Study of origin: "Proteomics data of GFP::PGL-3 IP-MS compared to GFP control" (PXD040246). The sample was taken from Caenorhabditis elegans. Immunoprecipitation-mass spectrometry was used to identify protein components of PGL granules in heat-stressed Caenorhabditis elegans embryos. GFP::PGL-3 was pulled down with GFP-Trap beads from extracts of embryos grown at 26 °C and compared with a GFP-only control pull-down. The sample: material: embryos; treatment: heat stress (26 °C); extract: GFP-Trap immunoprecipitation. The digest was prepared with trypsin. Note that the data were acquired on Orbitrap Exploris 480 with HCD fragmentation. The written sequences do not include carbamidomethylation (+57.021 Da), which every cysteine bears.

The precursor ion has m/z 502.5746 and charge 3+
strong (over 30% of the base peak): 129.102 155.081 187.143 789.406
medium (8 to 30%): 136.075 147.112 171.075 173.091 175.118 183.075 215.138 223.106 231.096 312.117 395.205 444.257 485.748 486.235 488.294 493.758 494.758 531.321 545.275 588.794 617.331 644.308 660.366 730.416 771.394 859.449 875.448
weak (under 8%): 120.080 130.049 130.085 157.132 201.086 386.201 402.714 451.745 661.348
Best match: EAESTEELENARK (confidence 0.99)
Chemical formula: C60H100N18O27
Monoisotopic mass: 1504.7005 Da
Mass error: +1.0 ppm
Explained intensity: 37%
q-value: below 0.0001
Neutral mass: 1504.702 Da
Annotated peaks: {"y1": 147.112, "y4": 488.294, "y5": 617.331, "y6": 730.416, "y7": 859.449, "y8^2": 494.758, "y9^2": 545.275, "y10^2": 588.794, "b2": 201.086, "y1-18": 129.102, "y1-17": 130.085, "y8-18^2": 485.748, "y8-17^2": 486.235, "y11-18^2": 644.308, "b2-18": 183.075, "b3-18": 312.117, "a2": 173.091}